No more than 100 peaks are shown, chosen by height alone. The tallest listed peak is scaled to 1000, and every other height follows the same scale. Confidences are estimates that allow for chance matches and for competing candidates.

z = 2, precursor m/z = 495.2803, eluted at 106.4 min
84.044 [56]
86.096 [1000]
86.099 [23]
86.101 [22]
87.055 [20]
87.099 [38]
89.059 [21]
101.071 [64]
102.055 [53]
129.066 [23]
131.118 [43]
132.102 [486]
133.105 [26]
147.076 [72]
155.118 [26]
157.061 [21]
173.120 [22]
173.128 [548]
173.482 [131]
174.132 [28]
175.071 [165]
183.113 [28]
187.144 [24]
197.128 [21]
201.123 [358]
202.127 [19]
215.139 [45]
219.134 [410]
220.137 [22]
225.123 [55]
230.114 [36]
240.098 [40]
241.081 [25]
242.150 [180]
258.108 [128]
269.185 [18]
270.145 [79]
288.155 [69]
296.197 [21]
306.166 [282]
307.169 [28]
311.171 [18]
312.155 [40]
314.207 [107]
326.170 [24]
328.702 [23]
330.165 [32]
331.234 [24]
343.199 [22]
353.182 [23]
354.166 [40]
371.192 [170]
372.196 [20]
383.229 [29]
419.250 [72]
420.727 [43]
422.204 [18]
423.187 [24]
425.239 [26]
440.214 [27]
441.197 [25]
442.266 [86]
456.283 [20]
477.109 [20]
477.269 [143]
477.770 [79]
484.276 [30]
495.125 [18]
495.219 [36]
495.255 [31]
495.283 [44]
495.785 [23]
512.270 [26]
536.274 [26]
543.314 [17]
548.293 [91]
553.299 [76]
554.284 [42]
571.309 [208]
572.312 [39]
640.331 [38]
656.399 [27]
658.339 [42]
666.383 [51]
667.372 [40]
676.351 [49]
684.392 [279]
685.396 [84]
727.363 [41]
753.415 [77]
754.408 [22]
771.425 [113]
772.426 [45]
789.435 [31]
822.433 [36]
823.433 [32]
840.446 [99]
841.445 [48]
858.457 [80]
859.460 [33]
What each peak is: 84.044 (E-18 immonium); 86.096 (L/I immonium); 101.071 (Q immonium); 102.055 (E immonium); 132.102 (y_1); 133.105 (y_1 M+1); 147.076 (SS-28 internal); 157.061 (SS-18 internal); 173.128 (a_2); 174.132 (a_2 M+1); 175.071 (SS internal); 183.113 (b_2-18); 201.123 (b_2); 202.127 (b_2 M+1); 219.134 (y_2); 220.137 (y_2 M+1); 230.114 (QE-28 internal); 240.098 (QE-18 internal); 242.150 (LQ internal); 258.108 (QE internal); 288.155 (y_3-18); 296.197 (b_3-18); 306.166 (y_3); 307.169 (y_3 M+1); 312.155 (EIS-18 internal); 314.207 (b_3); 330.165 (EIS internal); 353.182 (LQE-18 internal); 371.192 (LQE internal); 372.196 (LQE internal M+1); 419.250 (y_4); 425.239 (b_4-17); 442.266 (b_4); 484.276 (LLQE internal); 495.283 (prec^2); 495.785 (prec^2 M+1); 543.314 (a_5); 548.293 (y_5); 553.299 (b_5-18); 554.284 (b_5-17); 571.309 (b_5); 572.312 (b_5 M+1); 656.399 (a_6); 658.339 (y_6-18); 666.383 (b_6-18); 667.372 (b_6-17); 676.351 (y_6); 684.392 (b_6); 685.396 (b_6 M+1); 753.415 (b_7-18); 771.425 (b_7); 772.426 (b_7 M+1); 789.435 (y_7); 840.446 (b_8-18); 841.445 (b_8-18 M+1); 858.457 (b_8); 859.460 (b_8 M+1)
Interpretation: SLLQEISSL
Estimated probability: 99%
Monoisotopic mass: 988.5441 Da
Explained intensity: 81%
Backbone bonds with an ion: 7 of 8
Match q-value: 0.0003
Species: Homo sapiens
Neutral mass: 988.546 Da
Residues the ladder does not order: S1-L2

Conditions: This one is from Homo sapiens. Conditions of this sample: run type: fraction series; strain: SK-N-MC expressing HLA-A*02:01; material: cells; health: Ewing sarcoma; treatment: interferon gamma; dose: 100 IU/mL; time: 24 h; extract: HLA class I peptides (bb7.2 immunoprecipitation); fraction: 2. The peptides under study were measured in the absence of a protease digestion step. The spectra come from Orbitrap Fusion, and fragmentation was by HCD.